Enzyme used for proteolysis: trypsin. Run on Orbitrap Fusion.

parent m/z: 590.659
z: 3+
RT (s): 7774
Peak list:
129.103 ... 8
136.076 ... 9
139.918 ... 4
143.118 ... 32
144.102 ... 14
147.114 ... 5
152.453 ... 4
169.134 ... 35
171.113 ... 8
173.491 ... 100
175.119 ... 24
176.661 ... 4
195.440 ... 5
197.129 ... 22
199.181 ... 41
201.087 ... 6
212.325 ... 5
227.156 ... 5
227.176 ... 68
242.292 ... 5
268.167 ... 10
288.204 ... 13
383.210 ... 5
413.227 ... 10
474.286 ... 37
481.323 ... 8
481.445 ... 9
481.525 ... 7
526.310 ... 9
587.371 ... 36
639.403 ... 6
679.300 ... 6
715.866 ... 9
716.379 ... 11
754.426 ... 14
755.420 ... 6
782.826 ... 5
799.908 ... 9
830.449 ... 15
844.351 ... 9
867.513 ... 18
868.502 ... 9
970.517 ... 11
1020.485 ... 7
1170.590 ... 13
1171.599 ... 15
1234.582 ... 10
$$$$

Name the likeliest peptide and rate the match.
LLIPVAEGM(ox)NEIWLR, 99%

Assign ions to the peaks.
ion	m/z
y1	175.119
a2	199.181
b2	227.176
int. PVA	268.167
y2	288.204
y3	474.286
y4	587.371
y12++	715.866
y6	830.449
y8-CH4SO	970.517
y10-CH4SO	1170.590
y10-CH4SO iso1	1171.599
y10	1234.582

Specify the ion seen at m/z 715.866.
m/z 715.866 corresponds to y12++, i.e. the last 12 residues (PVAEGMNEIWLR), charge 2+.

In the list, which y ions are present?
y1, y2, y3, y4, y6, y10 and y12.

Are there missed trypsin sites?
Missed sites: 0.

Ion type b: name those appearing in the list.
b2.